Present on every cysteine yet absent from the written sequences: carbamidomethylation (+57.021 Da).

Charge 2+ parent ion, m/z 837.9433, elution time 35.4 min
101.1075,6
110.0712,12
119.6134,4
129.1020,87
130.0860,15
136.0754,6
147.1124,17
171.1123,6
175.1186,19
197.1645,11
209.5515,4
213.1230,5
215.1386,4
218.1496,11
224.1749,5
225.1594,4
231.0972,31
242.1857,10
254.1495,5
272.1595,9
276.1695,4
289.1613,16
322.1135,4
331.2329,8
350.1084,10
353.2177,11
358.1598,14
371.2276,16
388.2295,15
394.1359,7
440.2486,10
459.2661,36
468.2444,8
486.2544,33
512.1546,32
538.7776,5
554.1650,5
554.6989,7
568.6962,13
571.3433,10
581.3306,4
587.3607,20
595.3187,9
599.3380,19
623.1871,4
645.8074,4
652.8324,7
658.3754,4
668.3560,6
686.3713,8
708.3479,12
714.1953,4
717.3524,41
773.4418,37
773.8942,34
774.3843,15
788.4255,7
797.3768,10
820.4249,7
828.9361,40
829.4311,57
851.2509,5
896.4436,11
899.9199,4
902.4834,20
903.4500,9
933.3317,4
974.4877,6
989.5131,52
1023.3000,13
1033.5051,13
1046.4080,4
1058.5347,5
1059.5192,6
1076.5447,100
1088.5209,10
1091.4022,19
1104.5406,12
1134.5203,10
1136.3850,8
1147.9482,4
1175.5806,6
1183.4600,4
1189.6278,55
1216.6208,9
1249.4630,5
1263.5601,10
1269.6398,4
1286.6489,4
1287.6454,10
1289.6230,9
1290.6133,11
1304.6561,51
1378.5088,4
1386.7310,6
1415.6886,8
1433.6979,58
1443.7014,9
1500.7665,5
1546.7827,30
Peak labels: 1076.5447 y9; 1433.6979 y12; 829.4311 parent-NH3²⁺; 1189.6278 y10; 989.5131 y8; 1304.6561 y11; 717.3524 y12²⁺; 828.9361 parent-H2O²⁺; 773.4418 y6; 459.2661 y4; 773.8942 y13²⁺; 486.2544 b4; 1546.7827 y13; 587.3607 y5; 902.4834 y7; 599.3380 b5; 175.1186 y1; 371.2276 b3; 289.1613 y2; 388.2295 y3; 358.1598 internal LED; 708.3479 y12-H2O²⁺; 353.2177 b3-H2O; 571.3433 a5; 242.1857 b2; 1088.5209 b9; 1287.6454 b11; 595.3187 y10²⁺; 1216.6208 b10; 686.3713 b6; 1415.6886 y12-H2O; 468.2444 b4-H2O; 652.8324 y11²⁺; 171.1123 internal AV; 101.1075 a1; 1386.7310 b12; 1059.5192 y9-NH3; 668.3560 b6-H2O; 224.1749 b2-H2O; 1058.5347 y9-H2O; 1500.7665 b13; 538.7776 y9²⁺; 1269.6398 b11-H2O; 225.1594 b2-NH3; 1286.6489 y11-H2O; 658.3754 a6; 581.3306 b5-H2O
Matches:
1. KLEDLSSEWKAVNR (confident)
Formula: C73H119N21O24 | Calculated monoisotopic mass: 1673.8737 Da | Precursor error: -1.0 ppm | Share of listed intensity explained: 63% | Protein match: Dystrophin (DMD, P11532) | Position in protein: 2402-2415 | Protein's organism: Homo sapiens | Order not fixed by the main ion series: none

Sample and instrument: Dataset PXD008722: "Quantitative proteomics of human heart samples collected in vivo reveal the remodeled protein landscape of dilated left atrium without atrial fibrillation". The sample was sourced from Homo sapiens. Sample conditions: material: right atrium biopsy; clinical group: mitral valve regurgitation; fraction: 3. Proteolytic enzyme: trypsin. Setup: Q Exactive, HCD.